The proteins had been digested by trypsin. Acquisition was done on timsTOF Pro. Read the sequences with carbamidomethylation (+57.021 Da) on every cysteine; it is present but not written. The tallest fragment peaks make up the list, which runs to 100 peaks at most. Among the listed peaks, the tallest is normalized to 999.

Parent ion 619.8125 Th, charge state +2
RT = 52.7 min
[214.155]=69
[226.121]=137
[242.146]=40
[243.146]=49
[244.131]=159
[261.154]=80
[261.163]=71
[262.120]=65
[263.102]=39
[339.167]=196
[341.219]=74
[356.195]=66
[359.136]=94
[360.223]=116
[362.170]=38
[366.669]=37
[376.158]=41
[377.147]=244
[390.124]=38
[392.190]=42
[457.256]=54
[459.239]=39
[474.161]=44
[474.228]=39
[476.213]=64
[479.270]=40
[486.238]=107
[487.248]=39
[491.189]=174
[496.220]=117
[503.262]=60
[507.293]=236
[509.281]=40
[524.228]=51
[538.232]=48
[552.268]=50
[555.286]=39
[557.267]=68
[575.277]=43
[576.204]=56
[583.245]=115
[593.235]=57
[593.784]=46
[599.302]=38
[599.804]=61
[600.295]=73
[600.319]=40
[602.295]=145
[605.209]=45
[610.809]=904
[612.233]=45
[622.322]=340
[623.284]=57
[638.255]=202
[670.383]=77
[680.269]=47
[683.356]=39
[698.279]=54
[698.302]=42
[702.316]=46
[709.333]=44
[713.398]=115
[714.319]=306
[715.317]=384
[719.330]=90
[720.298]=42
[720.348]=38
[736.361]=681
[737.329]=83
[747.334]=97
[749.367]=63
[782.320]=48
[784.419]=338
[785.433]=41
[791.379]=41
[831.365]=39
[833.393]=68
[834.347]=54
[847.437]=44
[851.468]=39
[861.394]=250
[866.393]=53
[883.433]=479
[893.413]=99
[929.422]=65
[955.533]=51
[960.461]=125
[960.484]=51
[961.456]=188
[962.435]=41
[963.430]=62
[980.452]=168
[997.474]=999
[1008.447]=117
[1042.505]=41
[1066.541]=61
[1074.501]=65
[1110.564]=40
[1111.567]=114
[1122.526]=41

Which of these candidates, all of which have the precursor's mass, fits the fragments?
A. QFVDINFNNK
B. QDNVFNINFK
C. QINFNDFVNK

(C)
Matches among the b and y ions: 2 for A, 1 for B and 11 for C.

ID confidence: 99%
Ions assigned: y2 = 261.15, y3 = 360.22, y4 = 507.29, y5 = 622.32, y6 = 736.36, y7 = 883.43, y8 = 997.47, y9 = 1110.56, b2 = 242.15, b3 = 356.20, b4 = 503.26, y2-H2O = 243.15, y2-NH3 = 244.13, y6-NH3 = 719.33, y7-NH3 = 866.39, y8-NH3 = 980.45, b3-NH3 = 339.17, b4-NH3 = 486.24, b5-H2O = 599.30, b6-H2O = 714.32, b6-NH3 = 715.32, b7-H2O = 861.39, b8-H2O = 960.46, b8-NH3 = 961.46, b9-H2O = 1074.50, a2 = 214.16, precursor-H2O(2+) = 610.81, internal NF = 262.12, internal DF = 263.10, internal DFV = 362.17, internal FND = 377.15, internal NDFV = 476.21, internal NFND = 491.19